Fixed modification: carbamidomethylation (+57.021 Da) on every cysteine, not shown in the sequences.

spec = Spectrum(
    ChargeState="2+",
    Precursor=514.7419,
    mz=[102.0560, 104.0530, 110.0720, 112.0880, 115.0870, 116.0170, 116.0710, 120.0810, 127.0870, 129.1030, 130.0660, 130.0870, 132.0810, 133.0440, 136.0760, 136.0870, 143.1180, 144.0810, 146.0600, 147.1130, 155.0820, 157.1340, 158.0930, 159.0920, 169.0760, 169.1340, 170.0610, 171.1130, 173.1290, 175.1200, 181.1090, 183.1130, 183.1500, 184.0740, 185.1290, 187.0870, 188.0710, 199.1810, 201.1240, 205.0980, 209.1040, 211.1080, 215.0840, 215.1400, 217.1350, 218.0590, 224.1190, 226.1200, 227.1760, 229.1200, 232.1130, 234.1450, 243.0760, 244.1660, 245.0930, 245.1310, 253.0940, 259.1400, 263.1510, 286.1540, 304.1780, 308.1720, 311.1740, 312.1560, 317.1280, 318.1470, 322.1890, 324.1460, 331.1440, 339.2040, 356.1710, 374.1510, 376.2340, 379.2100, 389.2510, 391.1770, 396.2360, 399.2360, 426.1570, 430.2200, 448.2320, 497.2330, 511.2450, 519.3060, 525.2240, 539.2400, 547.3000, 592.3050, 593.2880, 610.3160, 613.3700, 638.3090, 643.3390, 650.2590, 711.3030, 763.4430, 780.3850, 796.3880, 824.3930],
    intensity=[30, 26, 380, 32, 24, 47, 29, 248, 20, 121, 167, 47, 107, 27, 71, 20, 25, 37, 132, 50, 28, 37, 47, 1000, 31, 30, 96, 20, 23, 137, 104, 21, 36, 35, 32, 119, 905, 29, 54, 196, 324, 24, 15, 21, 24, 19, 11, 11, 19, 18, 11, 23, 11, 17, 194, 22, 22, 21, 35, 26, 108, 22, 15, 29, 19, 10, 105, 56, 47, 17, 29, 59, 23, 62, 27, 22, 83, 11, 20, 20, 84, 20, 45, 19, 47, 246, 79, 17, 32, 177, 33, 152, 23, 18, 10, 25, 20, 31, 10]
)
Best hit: HAIGCVWW (98%)
PTMs: only the fixed ones
Monoisotopic mass: 1027.4698 Da
Cleavages seen: 6 of 7
Protein match: Small ribosomal subunit protein uS11 (rps-0, Q01291)
Neutral mass: 1027.469 Da
Cleavage: one end was not made by the enzyme
Order taken from the database: H1-A2
Ion assignments: 205.10 (y(1)+) | 391.18 (y(2)+) | 209.10 (b(2)+) | 322.19 (b(3)+) | 379.21 (b(4)+) | 539.24 (b(5)+) | 638.31 (b(6)+) | 824.39 (b(7)+) | 187.09 (y(1)-H2O+) | 304.18 (b(3)-H2O+) | 181.11 (a(2)+) | 511.25 (a(5)+) | 610.32 (a(6)+) | 317.13 (GCV internal) | 331.14 (IGC internal) | 110.07 (imm. H) | 133.04 (imm. C(cam)) | 159.09 (imm. W)

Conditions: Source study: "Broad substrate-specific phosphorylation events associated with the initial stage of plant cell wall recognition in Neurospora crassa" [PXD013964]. The sample is from Neurospora crassa. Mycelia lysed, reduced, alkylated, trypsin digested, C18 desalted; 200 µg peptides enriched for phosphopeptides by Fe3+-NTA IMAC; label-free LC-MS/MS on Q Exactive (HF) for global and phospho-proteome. Experimental condition: strain: FGSC 2489; genotype: wild type; medium: Vogel's salts, pre-grown on 2% sucrose; treatment: cellobiose; dose: 0.5%; time: 2 minute. Proteolysis: trypsin.